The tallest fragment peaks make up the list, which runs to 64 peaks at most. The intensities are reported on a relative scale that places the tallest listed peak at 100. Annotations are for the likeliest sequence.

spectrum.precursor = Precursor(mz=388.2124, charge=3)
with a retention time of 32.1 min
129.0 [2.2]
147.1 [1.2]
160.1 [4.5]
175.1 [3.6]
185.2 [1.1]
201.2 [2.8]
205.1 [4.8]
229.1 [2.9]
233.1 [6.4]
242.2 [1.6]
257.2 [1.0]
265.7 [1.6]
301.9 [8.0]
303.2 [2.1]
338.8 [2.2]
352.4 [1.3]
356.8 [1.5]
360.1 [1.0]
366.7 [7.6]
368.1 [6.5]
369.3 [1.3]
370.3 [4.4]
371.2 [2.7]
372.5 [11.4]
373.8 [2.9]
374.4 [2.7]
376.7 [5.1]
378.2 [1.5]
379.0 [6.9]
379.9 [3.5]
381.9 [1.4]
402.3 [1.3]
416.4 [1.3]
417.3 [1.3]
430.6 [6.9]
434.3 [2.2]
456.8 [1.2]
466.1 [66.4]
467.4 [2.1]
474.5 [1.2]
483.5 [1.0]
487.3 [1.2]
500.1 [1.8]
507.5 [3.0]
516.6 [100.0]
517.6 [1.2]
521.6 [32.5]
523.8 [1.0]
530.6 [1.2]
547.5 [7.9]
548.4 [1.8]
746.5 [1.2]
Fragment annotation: 175.1 -> y1 | 373.8 -> y6++ | 466.1 -> y8++ | 516.6 -> y9++ | 233.1 -> b2 | 372.5 -> b7-H2O++ | 205.1 -> a2
Possible peptides:
* MTAITDKLNR (prob. 99%)
Calculated mass: 1161.6176 Da
Intensity explained: 57%
Cleavages seen: 4 of 9
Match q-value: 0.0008
Source protein: Large ribosomal subunit protein uL23 (rplW, A0A0P0EPQ5)
Position in protein: 13-22
Taxon: Bacteroides thetaiotaomicron

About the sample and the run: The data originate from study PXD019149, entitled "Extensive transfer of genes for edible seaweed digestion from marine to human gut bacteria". Origin (species): Bacteroides thetaiotaomicron. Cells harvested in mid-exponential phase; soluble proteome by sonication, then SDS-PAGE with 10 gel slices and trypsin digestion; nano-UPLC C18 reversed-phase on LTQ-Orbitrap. Experimental condition: strain: 3731. The sample was digested using trypsin. Note that the data were acquired on LTQ Orbitrap Classic with CID fragmentation. Fragment tolerance: 0.5 m/z.